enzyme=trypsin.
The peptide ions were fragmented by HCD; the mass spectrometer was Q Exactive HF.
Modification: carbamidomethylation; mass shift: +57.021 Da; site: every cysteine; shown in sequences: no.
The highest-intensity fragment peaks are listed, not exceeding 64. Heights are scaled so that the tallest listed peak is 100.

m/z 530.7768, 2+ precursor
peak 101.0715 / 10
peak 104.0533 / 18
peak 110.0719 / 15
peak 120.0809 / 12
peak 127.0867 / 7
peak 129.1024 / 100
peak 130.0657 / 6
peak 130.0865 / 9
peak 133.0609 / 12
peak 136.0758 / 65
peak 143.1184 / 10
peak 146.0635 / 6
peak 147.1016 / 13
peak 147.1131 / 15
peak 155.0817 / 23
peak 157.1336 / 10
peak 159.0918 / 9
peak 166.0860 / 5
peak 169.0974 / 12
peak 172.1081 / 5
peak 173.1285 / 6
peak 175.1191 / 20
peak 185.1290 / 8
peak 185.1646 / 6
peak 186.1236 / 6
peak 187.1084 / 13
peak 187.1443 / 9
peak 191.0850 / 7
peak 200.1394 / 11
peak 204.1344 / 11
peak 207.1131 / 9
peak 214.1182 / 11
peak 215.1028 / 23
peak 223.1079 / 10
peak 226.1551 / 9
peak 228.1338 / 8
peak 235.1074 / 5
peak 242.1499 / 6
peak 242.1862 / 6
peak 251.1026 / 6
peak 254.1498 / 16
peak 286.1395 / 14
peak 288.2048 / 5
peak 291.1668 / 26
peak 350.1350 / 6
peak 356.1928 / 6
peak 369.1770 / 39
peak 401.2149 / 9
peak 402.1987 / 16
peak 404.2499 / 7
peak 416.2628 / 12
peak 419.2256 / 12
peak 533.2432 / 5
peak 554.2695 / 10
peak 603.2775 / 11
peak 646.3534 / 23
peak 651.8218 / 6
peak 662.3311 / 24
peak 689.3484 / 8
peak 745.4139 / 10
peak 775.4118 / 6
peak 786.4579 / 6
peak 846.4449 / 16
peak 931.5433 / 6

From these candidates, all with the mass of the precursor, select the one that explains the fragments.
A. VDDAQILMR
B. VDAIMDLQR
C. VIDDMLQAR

B - VDAIMDLQR.

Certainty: near certain
Labelled peaks: 175.1191 is y1, 416.2628 is y3, 662.3311 is y5, 775.4118 is y6, 846.4449 is y7, 215.1028 is b2, 286.1395 is b3, 187.1084 is a2, 101.0715 is imm Q, 104.0533 is imm M